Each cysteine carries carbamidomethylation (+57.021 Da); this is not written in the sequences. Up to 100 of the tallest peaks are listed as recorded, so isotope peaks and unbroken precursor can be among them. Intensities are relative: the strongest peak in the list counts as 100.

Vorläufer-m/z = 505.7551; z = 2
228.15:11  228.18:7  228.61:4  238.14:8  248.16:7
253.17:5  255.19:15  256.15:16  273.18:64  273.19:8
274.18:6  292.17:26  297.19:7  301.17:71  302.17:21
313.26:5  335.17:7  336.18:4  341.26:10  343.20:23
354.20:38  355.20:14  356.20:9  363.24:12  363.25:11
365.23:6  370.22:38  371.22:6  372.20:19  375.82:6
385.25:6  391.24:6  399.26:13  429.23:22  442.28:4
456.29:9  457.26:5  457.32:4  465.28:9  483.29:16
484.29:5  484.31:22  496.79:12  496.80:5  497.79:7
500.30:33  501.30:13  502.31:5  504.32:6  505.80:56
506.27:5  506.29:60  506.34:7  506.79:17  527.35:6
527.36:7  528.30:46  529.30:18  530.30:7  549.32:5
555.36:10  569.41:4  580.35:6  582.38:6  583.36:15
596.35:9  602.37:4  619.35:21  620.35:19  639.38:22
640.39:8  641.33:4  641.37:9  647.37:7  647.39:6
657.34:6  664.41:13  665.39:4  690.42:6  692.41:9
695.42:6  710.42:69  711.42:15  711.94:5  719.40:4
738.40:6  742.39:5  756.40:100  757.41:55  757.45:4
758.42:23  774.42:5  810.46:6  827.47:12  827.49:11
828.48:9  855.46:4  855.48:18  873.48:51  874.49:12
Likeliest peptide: HYAGVLDVH (prob. 0.99)
PTMs: none | Chemical formula: C46H67N13O13 | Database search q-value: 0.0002 | Observed mass: 1009.496 Da | Order not shown by the fragments: none
Interpreted peaks:
  255.19 y2
  273.18 a2
  301.17 b2
  354.20 b3-H2O
  370.22 y3
  371.22 y3 iso1
  372.20 b3
  429.23 b4
  465.28 y4-H2O
  483.29 y4
  484.29 y4 iso1
  496.79 precursor-H2O^2
  528.30 b5
  529.30 b5 iso1
  582.38 y5
  639.38 y6
  640.39 y6 iso1
  641.37 b6
  692.41 y7-H2O
  710.42 y7
  711.42 y7 iso1
  738.40 b7-H2O
  756.40 b7
  757.41 b7 iso1
  827.49 a8
  855.48 b8
  873.48 y8
  874.49 y8 iso1

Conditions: The sample is from Saccharomyces cerevisiae. Vacuoles isolated from stationary-phase yeast cells; label-free LC-MS/MS acquired on Orbitrap Eclipse and timsTOF Pro for cross-validation. Experimental condition: strain: BY4741; material: isolated vacuoles; genotype: wild type; time: stationary phase. Protease for the digest: trypsin. Expect fragment mass errors of up to 0.5 m/z.